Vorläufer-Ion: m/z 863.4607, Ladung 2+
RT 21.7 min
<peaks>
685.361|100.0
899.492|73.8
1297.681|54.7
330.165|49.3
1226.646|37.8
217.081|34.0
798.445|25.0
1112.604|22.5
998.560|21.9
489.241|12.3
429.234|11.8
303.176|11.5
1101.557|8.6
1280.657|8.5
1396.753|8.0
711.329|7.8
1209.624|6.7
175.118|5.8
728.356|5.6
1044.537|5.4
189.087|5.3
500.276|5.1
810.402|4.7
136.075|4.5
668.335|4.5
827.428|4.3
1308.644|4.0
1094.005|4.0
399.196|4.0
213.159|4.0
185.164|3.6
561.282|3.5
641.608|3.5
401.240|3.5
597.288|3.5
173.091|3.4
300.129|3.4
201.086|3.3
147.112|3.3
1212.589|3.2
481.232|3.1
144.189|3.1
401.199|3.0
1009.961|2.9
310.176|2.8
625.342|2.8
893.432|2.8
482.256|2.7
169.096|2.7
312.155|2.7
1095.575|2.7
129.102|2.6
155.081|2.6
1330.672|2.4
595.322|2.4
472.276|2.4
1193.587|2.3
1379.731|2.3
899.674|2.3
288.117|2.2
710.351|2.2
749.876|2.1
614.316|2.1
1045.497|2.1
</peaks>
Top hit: SELVANNVTLPVGEQR, 0.99
PTMs: none
Calculated monoisotopic mass: 1724.9057 Da
Precursor error: +0.7 ppm
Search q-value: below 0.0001
Source protein: Thymopoietin (TMPO, A0A8C0RZW8)
Precursor neutral mass: 1724.907 Da
Residues the ladder does not order: S1-E2, P11-V12, G13-E14
Assigned peaks:
175.118: y1
185.164: int. LV-CO
189.087: a2
213.159: int. LV
217.081: b2
300.129: int. ANN
303.176: y2
312.155: b3-H2O
330.165: b3
399.196: int. VANN
401.240: a4
429.234: b4
472.276: a5
482.256: b5-H2O
489.241: y4
500.276: b5
597.288: b6-NH3
614.316: b6
668.335: y6-NH3
685.361: y6
710.351: b7-H2O
711.329: b7-NH3
728.356: b7
798.445: y7
810.402: b8-NH3
827.428: b8
899.492: y8
998.560: y9
1095.575: y10-NH3
1112.604: y10
1209.624: y11-NH3
1226.646: y11
1280.657: y12-NH3
1297.681: y12
1379.731: y13-NH3
1396.753: y13

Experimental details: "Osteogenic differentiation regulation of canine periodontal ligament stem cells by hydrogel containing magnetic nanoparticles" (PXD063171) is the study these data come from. Material from Canis lupus lupus was analysed. Conditions of this sample: material: periodontal ligament stem cells. Protease: trypsin. Instrument | Q Exactive.